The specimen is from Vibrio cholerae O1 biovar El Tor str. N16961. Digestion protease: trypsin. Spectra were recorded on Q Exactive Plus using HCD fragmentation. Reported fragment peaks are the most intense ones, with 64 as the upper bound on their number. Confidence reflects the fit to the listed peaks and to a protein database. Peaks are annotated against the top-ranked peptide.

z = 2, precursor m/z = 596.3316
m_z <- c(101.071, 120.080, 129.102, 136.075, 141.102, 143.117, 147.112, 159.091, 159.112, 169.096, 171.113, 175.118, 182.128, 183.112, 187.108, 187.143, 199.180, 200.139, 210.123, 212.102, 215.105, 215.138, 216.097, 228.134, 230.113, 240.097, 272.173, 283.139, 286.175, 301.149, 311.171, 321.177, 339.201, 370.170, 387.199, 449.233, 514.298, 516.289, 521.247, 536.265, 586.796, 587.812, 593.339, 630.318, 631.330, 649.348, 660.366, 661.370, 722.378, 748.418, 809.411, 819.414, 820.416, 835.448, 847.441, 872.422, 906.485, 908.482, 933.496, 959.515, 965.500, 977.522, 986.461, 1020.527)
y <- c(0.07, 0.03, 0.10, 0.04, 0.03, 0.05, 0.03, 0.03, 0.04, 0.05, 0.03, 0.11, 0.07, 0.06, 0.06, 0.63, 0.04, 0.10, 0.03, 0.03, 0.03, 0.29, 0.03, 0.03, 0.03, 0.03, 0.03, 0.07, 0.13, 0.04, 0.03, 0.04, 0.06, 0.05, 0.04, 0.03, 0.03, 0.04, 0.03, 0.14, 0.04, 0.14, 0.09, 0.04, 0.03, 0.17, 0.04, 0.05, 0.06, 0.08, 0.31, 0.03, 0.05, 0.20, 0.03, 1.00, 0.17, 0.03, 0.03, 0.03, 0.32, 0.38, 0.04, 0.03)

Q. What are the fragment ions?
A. 147.112 = y1+ +K, 321.177 = y3+ +SS, 449.233 = y4+ +Q, 536.265 = y5+ +S, 649.348 = y6+ +L, 748.418 = y7+ +V, 835.448 = y8+ +S, 906.485 = y9+ +A, 977.522 = y10+ +A, 215.138 = b2+ +TL, 286.175 = b3+ +A, 129.102 = y1-H2O+, 959.515 = y10-H2O+, 339.201 = b4-H2O+, 187.143 = a2+, 587.812 = precursor-NH3++, 159.112 = int(SV-CO), 169.096 = int(SV-H2O), 187.108 = int(SV), 212.102 = int(AAS-H2O), 216.097 = int(SQ), 230.113 = int(AAS), 101.071 = immonium Q

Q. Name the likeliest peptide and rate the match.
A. TLAASVLSQSSK
Confidence in the match: confident

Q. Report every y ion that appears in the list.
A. y1, y3, y4, y5, y6, y7, y8, y9 and y10.

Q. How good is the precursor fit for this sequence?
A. The deviation from the calculated m/z of 596.3326 is -1.7 ppm.